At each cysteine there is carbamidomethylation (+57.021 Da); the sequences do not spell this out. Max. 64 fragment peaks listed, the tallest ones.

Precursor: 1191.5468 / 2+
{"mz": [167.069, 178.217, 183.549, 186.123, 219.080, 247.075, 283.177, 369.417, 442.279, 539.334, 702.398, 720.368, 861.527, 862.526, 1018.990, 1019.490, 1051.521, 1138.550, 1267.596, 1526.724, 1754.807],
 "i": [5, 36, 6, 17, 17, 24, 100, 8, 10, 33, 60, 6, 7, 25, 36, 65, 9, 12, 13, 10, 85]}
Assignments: {"442.279": "y4", "539.334": "y5", "702.398": "y6", "1051.521": "y9", "1138.550": "y10", "1267.596": "y11", "1526.724": "y13", "1754.807": "y15", "1018.990": "y18^2", "247.075": "b2", "219.080": "a2", "186.123": "int. GK", "283.177": "int. PGK", "1019.490": "y18^2+i"}
Top hit: DMVPGKPMCVESFSDYPPLGR 99%
Modified residues: only the fixed ones; Monoisotopic mass: 2381.0854 Da; Share of listed intensity explained: 84%; Termini: one end was not made by the enzyme

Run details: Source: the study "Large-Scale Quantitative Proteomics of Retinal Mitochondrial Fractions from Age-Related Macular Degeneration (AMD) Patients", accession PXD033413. The sample derives from Homo sapiens. Experimental condition: material: retinal pigment epithelium, organelle-enriched fraction; clinical group: early AMD (Minnesota Grading System stage 2). The digesting enzyme was trypsin. Instrument for these spectra: Orbitrap Fusion Lumos.